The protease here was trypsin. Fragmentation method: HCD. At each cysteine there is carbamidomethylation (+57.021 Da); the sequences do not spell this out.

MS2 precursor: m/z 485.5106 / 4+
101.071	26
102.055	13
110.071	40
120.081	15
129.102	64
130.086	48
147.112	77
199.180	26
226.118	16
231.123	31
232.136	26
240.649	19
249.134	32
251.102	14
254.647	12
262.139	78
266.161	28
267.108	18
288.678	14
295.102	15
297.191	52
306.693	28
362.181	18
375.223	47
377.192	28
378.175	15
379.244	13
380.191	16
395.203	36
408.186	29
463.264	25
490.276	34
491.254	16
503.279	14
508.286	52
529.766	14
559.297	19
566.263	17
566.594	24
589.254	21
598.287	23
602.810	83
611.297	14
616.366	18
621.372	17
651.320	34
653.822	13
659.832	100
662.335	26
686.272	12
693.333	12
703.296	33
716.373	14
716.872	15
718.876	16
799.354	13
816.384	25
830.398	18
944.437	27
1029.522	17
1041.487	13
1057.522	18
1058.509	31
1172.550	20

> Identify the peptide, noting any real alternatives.
KHELLNSTREDLQLDK
P(correct): 99%
Also possible: none close

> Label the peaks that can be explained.
y1 +K (147.112) | y2 +D (262.139) | y3 +L (375.223) | y4 +Q (503.279) | y5 +L (616.366) | y9^2+ (559.297) | y10^2+ +S (602.810) | y11^2+ +N (659.832) | y12^2+ +L (716.373) | b2 +KH (266.161) | b3 +E (395.203) | b4 +L (508.286) | b4^2+ (254.647) | b5 +L (621.372) | b11^2+ (662.335) | b12^2+ +L (718.876) | y1-H2O (129.102) | y1-NH3 (130.086) | y11-NH3^2+ (651.320) | b2-NH3 (249.134) | b3-H2O (377.192) | b3-NH3 (378.175) | b4-H2O (490.276) | b11-NH3^2+ (653.822) | internal HE (267.108) | internal HEL-H2O (362.181) | internal HEL (380.191) | Imm-Q (101.071) | Imm-E (102.055) | Imm-H (110.071) | y12^2+ M+1 (716.872)

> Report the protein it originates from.
General transcription factor II-I (GTF2I, P78347), residues 435 to 450.

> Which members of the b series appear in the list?
b2, b3, b4, b5, b11 and b12.

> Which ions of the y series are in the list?
y1, y2, y3, y4, y5, y9, y10, y11 and y12.